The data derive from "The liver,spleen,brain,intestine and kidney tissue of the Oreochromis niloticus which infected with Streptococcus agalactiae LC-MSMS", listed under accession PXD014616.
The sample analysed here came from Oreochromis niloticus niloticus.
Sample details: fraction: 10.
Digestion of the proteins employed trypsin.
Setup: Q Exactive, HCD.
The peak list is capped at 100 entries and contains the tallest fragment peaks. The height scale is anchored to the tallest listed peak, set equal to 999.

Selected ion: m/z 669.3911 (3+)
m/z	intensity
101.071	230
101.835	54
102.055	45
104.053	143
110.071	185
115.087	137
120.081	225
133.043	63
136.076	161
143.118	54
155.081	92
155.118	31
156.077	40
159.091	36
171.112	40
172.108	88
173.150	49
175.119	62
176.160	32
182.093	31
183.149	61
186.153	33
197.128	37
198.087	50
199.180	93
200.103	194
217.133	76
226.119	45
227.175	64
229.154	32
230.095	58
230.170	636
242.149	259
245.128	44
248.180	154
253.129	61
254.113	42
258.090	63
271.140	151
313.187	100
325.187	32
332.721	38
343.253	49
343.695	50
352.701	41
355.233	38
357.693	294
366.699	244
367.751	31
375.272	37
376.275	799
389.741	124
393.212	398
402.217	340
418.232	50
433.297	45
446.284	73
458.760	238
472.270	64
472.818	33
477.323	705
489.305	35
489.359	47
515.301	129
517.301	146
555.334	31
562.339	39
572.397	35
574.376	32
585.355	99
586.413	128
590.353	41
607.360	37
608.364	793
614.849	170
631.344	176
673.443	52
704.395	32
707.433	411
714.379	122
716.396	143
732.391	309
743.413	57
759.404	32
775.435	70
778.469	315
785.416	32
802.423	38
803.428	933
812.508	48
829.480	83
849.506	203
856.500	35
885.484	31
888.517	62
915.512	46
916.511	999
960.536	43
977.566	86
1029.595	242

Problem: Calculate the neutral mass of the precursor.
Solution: First m/z − 1.00728, then × 3: 2005.151 Da.

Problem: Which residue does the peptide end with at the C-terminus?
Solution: Residue: lysine (K).

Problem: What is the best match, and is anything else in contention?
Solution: [+229.1629]-MGVNTALIQAAVMTK[+229.1629]
P(correct): 99%

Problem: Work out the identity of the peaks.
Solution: imm. Q (101.071); imm. M (104.053); int AV-CO (143.118); int AV (171.112); int QA-CO (172.108); int LI-CO (199.180); int QA (200.103); int LI (227.175); whole tag (230.170); int IQ (242.149); int GVN (271.140); int IQA (313.187); int LIQ (355.233); y1 (376.275); y5 2+ (389.741); b2 (418.232); y2 (477.323); a3 (489.305); b3 (517.301); y3-H2O (590.353); y3 (608.364); b4 (631.344); a5 (704.395); y4 (707.433); b5-H2O (714.379); b5 (732.391); a6 (775.435); y5 (778.469); b6-H2O (785.416); b6 (803.428); y6 (849.506); a7 (888.517); b7 (916.511); y7-NH3 (960.536); y7 (977.566); b8 (1029.595)

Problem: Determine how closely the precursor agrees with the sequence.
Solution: From the calculated m/z, 669.3896, an error of +2.2 ppm follows.

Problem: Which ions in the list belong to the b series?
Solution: b2, b3, b4, b5, b6, b7 and b8.

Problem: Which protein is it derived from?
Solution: Uncharacterized protein (LOC100534459, I3JKA2), residues 838 to 852.